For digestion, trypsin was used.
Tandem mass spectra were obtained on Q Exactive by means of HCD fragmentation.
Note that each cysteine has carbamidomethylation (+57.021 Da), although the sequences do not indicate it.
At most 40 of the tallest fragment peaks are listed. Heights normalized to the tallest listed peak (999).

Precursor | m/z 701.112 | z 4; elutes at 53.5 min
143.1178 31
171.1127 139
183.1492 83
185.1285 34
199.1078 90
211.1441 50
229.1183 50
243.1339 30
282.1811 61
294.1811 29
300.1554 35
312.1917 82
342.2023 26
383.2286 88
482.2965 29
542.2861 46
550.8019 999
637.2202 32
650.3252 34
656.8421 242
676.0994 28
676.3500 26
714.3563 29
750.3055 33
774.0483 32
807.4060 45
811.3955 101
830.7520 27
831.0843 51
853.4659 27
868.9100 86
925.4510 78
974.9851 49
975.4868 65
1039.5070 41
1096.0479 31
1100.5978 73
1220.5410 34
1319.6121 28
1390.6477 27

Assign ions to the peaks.
1100.5978: y9
550.8019: y9^2
656.8421: y11^2 +PD
714.3563: y12^2 +D
811.3955: y14^2 +GH
868.9100: y15^2 +D
925.4510: y16^2 +L
974.9851: y17^2 +V
650.3252: y17^3
1039.5070: y18^2 +E
1096.0479: y19^2 +L
774.0483: y20^3 +E
830.7520: y22^3 +AV
199.1078: b2 +TP
312.1917: b3 +L
383.2286: b4 +A
482.2965: b5 +V
853.4659: b8 +ELE
542.2861: y9-17^2
294.1811: b3-18
171.1127: a2
183.1492: int. PL-28
185.1285: int. LA
211.1441: int. PL
229.1183: int. VE
243.1339: int. EL
282.1811: int. PLA
300.1554: int. AVE
342.2023: int. VEL
831.0843: y22^3 iso1
975.4868: y17^2 iso1

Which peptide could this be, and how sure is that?
TPLAVELEVLDGHDPDPGRLLCQTR (almost certain, 99%)

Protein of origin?
Acyl-coenzyme A thioesterase 2, mitochondrial (ACOT2, P49753), residues 162 to 186.